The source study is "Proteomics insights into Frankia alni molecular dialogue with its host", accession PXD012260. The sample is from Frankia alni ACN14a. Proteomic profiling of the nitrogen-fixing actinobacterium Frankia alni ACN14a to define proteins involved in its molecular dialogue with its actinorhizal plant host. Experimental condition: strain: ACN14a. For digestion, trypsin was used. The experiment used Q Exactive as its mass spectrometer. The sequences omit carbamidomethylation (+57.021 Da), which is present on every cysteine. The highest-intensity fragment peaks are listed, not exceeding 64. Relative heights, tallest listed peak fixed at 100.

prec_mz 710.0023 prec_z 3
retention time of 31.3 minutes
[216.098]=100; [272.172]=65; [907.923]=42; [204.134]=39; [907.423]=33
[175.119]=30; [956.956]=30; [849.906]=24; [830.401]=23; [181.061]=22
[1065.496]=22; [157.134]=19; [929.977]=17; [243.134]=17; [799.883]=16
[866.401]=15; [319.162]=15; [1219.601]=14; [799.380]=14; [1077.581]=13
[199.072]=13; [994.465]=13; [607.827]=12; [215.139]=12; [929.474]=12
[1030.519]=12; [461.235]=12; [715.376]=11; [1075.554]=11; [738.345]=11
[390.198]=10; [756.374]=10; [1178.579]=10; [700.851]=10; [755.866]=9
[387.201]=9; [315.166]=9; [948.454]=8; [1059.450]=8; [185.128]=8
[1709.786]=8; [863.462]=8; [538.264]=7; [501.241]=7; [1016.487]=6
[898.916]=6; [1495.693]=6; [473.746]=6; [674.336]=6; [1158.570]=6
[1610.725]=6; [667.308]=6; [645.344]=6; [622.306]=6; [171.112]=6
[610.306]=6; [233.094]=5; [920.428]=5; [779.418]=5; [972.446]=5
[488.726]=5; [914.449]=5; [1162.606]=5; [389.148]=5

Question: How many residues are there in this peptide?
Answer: Number of residues: 20.

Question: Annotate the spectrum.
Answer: 171.112 is VA internal, 199.072 is b2-NH3, 204.134 is y2, 216.098 is b2, 315.166 is b3, 319.162 is y3, 390.198 is y4, 461.235 is y5, 610.306 is y12++, 674.336 is y13++, 755.866 is y14++, 756.374 is y14++ M+1, 799.380 is y15++, 799.883 is y15++ M+1, 849.906 is y16++, 898.916 is y17-NH3++, 907.423 is y17++, 907.923 is y17++ M+1, 956.956 is y18++, 1075.554 is y10, 1219.601 is y12

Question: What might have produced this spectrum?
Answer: SQVDTSYQGSPDRFVAADGK
Probability correct: 99%
Lower-ranked matches: none in contention
Further peaks fit a co-eluting peptide: MEQTVDTLNPDR, 2+, precursor 709.83. Ions: 175.119 is y1, 387.201 is y3, 389.148 is b3, 501.241 is y4, 715.376 is y6, 830.401 is y7, 929.474 is y8, 1030.519 is y9, 1158.570 is y10